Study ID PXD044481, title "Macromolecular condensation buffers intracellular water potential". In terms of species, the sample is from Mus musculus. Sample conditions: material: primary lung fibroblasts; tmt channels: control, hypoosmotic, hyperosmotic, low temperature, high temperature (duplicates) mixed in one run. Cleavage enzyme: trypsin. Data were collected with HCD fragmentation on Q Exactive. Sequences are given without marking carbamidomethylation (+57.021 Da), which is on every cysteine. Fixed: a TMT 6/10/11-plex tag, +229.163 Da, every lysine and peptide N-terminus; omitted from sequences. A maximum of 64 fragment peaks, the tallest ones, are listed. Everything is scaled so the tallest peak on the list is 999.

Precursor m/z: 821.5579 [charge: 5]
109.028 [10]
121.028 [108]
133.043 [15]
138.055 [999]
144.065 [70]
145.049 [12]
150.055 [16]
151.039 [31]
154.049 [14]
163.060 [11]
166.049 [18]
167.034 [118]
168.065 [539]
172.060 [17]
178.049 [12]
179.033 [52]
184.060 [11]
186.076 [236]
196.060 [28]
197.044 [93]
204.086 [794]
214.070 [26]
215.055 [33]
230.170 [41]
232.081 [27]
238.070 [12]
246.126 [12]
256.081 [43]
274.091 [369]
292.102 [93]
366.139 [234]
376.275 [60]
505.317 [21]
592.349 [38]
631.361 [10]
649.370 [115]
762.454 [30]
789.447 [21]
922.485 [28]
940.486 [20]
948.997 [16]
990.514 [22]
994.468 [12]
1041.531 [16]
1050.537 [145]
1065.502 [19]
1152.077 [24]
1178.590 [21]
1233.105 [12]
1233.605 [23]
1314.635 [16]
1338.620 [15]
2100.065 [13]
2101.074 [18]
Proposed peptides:
1. N[+2204.7724]SSLCALCIGSEK at M+2 (90%)
Elemental formula: C157[13C]8H275N25[15N]2O87S2; Share of listed intensity explained: 82%; Cleavages seen: 7 of 12; Source protein: Serotransferrin (TF, Q29443); Measured neutral mass: 4102.753 Da (M+2 peak); Residues whose order the peaks leave open: N1-L4, C5-L7
Annotation: 376.28 y_1 +K; 505.32 y_2 +E; 592.35 y_3 +S; 649.37 y_4 +G; 762.45 y_5 +I; 922.49 y_6 +C; 631.36 b_4; 138.06 HexNAc fragment; 144.07 HexNAc fragment; 168.07 HexNAc-2H2O; 186.08 HexNAc-H2O; 204.09 HexNAc; 274.09 NeuAc-H2O; 292.10 NeuAc; 366.14 HexHexNAc; 949.00 Y0 2+; 1050.54 Y1 2+; 1152.08 Y2 2+; 1233.11 Y3 2+; 2100.07 Y1; 133.04 Imm-C(cam); 230.17 whole tag; 1233.61 Y3 2+ iso1; 2101.07 Y1 iso1